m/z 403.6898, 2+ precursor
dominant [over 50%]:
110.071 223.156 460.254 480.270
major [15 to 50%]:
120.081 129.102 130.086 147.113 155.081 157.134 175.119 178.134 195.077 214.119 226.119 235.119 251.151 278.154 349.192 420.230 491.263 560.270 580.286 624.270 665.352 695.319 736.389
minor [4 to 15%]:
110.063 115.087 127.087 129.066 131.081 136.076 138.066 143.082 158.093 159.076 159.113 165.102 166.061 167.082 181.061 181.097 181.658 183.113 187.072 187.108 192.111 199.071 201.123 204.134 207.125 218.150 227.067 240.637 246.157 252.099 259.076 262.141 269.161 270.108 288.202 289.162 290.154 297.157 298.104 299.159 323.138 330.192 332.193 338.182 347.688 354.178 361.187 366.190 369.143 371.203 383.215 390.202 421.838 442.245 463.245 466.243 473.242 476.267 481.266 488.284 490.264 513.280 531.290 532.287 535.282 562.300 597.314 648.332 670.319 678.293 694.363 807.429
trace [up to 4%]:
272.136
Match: EDAAAAMK (confidence 90%)
Calculated mass: 805.3640 Da
Error: +1.3 ppm
Share of listed intensity explained: 15%
Bonds covered: 6 of 7
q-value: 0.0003
Measured neutral mass: 805.365 Da
Stretches of unproven order: E1-D2
Fragment matches:
- 129.102: y(1)-H2O
- 130.086: y(1)-NH3
- 147.113: y(1)
- 227.067: b(2)-H2O
- 278.154: y(2)
- 298.104: b(3)-H2O
- 349.192: y(3)
- 369.143: b(4)-H2O
- 420.230: y(4)
- 491.263: y(5)
- 562.300: y(6)
Likely also present: HIPGAAGQPHAR [z=3] - y(1) 175.119, y(2) 246.157, b(2) 251.151, y(3) 383.215, y(4) 480.270, y(6) 665.352, y(7) 736.389, y(8) 807.429

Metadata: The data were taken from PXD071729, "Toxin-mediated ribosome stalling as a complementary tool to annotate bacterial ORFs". The sample was sourced from Mycobacterium tuberculosis H37Rv. enzyme=trypsin. These spectra were measured on Orbitrap Eclipse.